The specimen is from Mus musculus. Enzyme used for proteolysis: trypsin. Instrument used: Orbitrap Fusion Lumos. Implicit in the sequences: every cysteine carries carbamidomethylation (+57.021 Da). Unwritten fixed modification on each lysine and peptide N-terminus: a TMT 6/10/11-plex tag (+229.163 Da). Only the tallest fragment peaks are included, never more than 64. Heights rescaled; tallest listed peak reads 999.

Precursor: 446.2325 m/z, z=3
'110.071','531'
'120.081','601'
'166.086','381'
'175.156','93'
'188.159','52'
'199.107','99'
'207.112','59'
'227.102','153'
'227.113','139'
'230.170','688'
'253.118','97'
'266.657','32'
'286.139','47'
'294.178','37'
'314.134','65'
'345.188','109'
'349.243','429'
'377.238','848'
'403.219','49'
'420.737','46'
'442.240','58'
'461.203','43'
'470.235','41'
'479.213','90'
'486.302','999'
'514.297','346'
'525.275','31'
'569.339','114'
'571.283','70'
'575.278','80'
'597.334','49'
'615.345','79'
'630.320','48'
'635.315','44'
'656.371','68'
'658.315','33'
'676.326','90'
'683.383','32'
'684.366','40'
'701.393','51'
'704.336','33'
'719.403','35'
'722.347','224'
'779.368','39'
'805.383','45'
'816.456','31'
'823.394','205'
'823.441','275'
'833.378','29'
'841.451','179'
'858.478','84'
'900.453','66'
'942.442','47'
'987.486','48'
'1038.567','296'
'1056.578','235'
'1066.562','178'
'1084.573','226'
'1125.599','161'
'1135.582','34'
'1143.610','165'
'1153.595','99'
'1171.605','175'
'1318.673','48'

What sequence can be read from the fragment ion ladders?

The neutral mass is 1335.676 Da for the 3+ precursor at m/z 446.2325.

y ladder (C-terminus first), start = water + proton (19.018):
y1 166.086: +147.068 = F
y2 253.118: +87.032 = S
y4 479.213: +226.095 = a mass that would fit E + P
y5 635.315: +156.102 = R
y6 722.347: +87.032 = S
y7 823.394: +101.047 = T
Intact peptide (MH+) less the final y ion: 513.29 = a mass that would fit F + H, after taking off the terminal +229.16

Here is the b series, read from the N-terminus and starting from a proton (1.007):
b1 377.238: +376.231 = F with the terminal +229.16
b2 514.297: +137.059 = H
b3 615.345: +101.048 = T
b5 858.478: +243.133 = a mass that would fit R + S
b7 1084.573: +226.095 = a mass that would fit E + P
b8 1171.605: +87.032 = S
What remains between the final b ion and the whole peptide (MH+, less water)? 147.07 = F

Result: FHTSR{226.095}SF, incomplete where a mass is shown.

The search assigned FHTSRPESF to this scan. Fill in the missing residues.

226.095: PE, 226.095 by calculation
Total: 1335.677 Da calculated, 1335.676 Da from the precursor.

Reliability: almost certain, 99%
Marked peaks:
110.071  immonium H
120.081  immonium F
166.086  y1
199.107  internal-PE-CO
227.102  internal-PE
230.170  intact tag
253.118  y2
314.134  internal-PES
345.188  internal-TSR
349.243  a1
377.238  b1
420.737  b5-H2O^2
442.240  internal-TSRP
461.203  y4-H2O
470.235  internal-SRPE
479.213  y4
486.302  a2
514.297  b2
597.334  b3-H2O
615.345  b3
635.315  y5
684.366  b4-H2O
704.336  y6-H2O
722.347  y6
805.383  y7-H2O
823.394  y7
841.451  b5-NH3
858.478  b5
942.442  y8-H2O
1056.578  a7
1066.562  b7-H2O
1084.573  b7
1143.610  a8
1153.595  b8-H2O
1171.605  b8